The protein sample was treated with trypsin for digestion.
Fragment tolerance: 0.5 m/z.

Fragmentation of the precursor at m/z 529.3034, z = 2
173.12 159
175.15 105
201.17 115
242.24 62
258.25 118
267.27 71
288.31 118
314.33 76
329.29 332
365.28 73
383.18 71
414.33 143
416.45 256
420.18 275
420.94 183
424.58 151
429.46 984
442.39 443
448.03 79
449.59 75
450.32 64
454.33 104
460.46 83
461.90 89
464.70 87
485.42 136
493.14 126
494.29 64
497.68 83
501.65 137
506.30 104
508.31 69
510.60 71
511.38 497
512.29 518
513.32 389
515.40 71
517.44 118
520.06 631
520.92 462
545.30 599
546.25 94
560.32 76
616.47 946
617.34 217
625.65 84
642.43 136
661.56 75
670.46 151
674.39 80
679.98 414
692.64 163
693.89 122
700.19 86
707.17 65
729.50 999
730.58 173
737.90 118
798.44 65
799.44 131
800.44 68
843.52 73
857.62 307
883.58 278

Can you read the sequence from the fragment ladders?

A neutral mass of 1056.592 Da follows from the precursor at m/z 529.3034 with charge 2+.

The y series goes from the C-terminus, and its starting value is water plus a proton (19.018):
y1 175.15: +156.13 = R
y2 288.31: +113.16 = L/I
y3 416.45: +128.14 = K/Q
y4 545.30: +128.85 = E
y5 616.47: +71.17 = A
y6 729.50: +113.03 = L/I
y7 857.62: +128.12 = K/Q
What is left from the last y ion to MH+: 199.98 = a gap that may be A + E, or C + P, or L/I + S, or T + V (this step gives no order)

From a start of one proton (1.007), the b ions read from the N-terminal end:
b2 201.17: +200.16 = a gap that may be A + E, or C + P, or L/I + S, or T + V (this step gives no order)
b3 329.29: +128.12 = K/Q
b4 442.39: +113.10 = L/I
b6 642.43: +200.04 = a gap that may be A + E, or C + P, or L/I + S, or T + V (this step gives no order)
b8 883.58: +241.15 = a gap that may be K/Q + L/I (this step gives no order)
Going from the last b ion to the whole peptide (MH+ minus water): 156.01 = R

Reading, N- to C-terminus: <gap 200.16>(K/Q)LAE(K/Q)LR (unresolved stretches are given as masses). Read L as L or I.

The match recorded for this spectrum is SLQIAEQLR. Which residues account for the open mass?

- SL: calculated 200.116, observed 200.16
Total: 1056.593 Da calculated, 1056.592 Da from the precursor.

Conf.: 99%
Fragment matches: {"175.15": "y1", "201.17": "b2", "288.31": "y2", "329.29": "b3", "365.28": "y6++", "414.33": "a4", "416.45": "y3", "429.46": "y7++", "442.39": "b4", "485.42": "a5", "520.06": "parent-H2O++", "545.30": "y4", "546.25": "y4 isotope", "616.47": "y5", "617.34": "y5 isotope", "642.43": "b6", "729.50": "y6", "730.58": "y6 isotope", "857.62": "y7", "883.58": "b8"}